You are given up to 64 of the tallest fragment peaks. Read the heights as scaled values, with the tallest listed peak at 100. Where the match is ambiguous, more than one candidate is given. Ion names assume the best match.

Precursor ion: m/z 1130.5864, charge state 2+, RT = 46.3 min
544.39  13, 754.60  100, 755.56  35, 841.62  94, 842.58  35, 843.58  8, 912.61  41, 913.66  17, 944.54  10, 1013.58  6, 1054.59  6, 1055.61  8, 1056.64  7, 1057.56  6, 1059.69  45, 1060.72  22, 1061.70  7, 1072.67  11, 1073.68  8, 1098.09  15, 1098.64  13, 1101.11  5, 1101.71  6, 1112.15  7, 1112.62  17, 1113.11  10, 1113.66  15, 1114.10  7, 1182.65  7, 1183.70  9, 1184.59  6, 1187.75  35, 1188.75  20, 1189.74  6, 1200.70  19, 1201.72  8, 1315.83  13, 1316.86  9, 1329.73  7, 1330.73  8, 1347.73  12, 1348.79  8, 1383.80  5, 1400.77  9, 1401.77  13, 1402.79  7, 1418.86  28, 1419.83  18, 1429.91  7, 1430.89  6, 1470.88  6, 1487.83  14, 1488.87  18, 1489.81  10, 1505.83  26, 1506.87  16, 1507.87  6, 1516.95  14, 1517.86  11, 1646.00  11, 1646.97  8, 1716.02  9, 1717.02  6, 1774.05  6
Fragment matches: {"544.39": "y4", "754.60": "y6 +PI", "841.62": "y7 +S", "912.61": "y8 +A", "1059.69": "y9 +F", "1187.75": "y11 +GA", "1517.86": "y14 +SNE", "944.54": "b9", "1055.61": "b10-H2O", "1112.62": "b11-H2O", "1183.70": "b12-H2O", "1330.73": "b13-H2O", "1401.77": "b14-H2O", "1488.87": "b15-H2O", "755.56": "y6+i", "842.58": "y7+i", "913.66": "y8+i", "1060.72": "y9+i", "1188.75": "y11+i"}
Peptide: LSTAIQESNEGAFASPIQLQR
Confidence: fairly confident, 90%
Competing matches: -
Modifications: none | Matched intensity: 55% | Bonds covered: 8 of 20 | Measured neutral mass: 2259.158 Da | Order taken from the database: L1-E7, S8-N9, G11-A12, P16-I17, Q18-R21

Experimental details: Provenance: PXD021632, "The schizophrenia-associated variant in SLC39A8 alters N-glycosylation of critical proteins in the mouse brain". Sample details: organism: Mus musculus; material: cerebral cortex; time: adult; extract: N-glycopeptides (HILIC and multi-lectin enrichment, PNGase F deglycosylated); fraction: 11. Proteolysis: trypsin. Recorded with CID fragmentation (instrument: Orbitrap Fusion Lumos). MS2 resolution: low (0.5 m/z tolerance).